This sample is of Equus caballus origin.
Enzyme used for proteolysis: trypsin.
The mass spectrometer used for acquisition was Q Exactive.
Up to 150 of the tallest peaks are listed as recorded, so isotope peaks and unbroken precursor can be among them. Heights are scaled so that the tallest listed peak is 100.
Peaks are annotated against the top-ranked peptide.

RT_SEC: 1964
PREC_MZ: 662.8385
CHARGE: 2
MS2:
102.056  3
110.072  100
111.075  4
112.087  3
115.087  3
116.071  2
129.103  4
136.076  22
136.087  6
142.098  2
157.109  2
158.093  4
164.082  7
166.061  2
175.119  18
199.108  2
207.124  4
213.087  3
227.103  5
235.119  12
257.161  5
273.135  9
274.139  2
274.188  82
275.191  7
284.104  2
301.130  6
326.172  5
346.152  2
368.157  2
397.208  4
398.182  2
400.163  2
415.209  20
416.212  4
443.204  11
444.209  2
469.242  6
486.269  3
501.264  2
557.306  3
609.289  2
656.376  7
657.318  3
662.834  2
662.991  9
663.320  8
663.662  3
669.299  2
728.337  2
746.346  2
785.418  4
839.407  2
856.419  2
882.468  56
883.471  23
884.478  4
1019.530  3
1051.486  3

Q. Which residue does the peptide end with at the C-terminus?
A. Arginine (R).

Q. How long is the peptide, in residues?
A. Residue count: 12.

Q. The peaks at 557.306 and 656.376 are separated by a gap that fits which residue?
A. The interval measures 99.070 and matches valine (V), residue mass 99.068.

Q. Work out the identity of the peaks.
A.
102.06  imm. E
110.07  imm. H
111.08  imm. H iso1
112.09  imm. R-NH3
115.09  a2+
136.08  imm. Y
157.11  y1-H2O+
158.09  y1-NH3+
175.12  y1+
199.11  internal PE-CO
207.12  internal HP-CO
213.09  internal PD
227.10  internal PE
235.12  internal HP
257.16  y2-NH3+
273.14  internal YH-CO
274.14  internal YH-CO iso1
274.19  y2+
275.19  y2+ iso1
301.13  internal YH
326.17  internal PEV
397.21  internal PEVA
398.18  internal YHP
415.21  a4+
416.21  a4+ iso1
443.20  b4+
444.21  b4+ iso1
469.24  y4-NH3+
486.27  y4+
501.26  y9-H2O++
557.31  y5+
609.29  internal PEVAPD
656.38  y6+
662.83  prec++
669.30  b6+
785.42  y7+
839.41  b8+
882.47  y8+
883.47  y8+ iso1
884.48  y8+ iso2
1019.53  y9+
1051.49  b10+

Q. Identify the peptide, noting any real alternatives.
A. AAYHPEVAPDVR - high, 99%

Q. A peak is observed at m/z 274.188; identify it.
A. The ion y2+ gives the peak at m/z 274.188; it corresponds to the last 2 residues (VR), charge 1+.

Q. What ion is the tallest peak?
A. What appears at m/z 110.072 is imm. H, namely the immonium ion of histidine.